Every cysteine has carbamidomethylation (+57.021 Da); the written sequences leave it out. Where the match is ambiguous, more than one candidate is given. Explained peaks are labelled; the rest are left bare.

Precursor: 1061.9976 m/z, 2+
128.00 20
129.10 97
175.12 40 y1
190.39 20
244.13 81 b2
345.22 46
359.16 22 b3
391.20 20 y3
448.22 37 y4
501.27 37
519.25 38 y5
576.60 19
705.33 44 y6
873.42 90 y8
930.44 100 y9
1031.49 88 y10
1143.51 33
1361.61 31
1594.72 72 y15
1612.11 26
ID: KDDGISFSNQTGPAWAGSER
Confidence: 99%
Calculated mass: 2121.9716 Da | Mass error: +4.3 ppm | Backbone bonds with an ion: 11 of 19 | Organism: Homo sapiens | Order not shown by the fragments: K1-D2, G4-I5, S6-Q10, P13-A14, S18-E19

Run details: Organism(s): Homo sapiens. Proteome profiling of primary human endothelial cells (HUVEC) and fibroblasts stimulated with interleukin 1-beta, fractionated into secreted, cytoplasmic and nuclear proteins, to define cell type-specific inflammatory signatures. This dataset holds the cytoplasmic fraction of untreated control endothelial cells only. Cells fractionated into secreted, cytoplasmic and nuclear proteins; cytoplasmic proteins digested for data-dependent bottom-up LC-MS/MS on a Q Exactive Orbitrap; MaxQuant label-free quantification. Experimental condition: strain: HUVEC (primary human umbilical vein endothelial cells); material: endothelial cells; extract: cytoplasmic protein fraction; treatment: untreated control; method: Q Exactive, data-dependent acquisition, label-free. Peptides were produced with trypsin as the protease. Fragmentation type: HCD.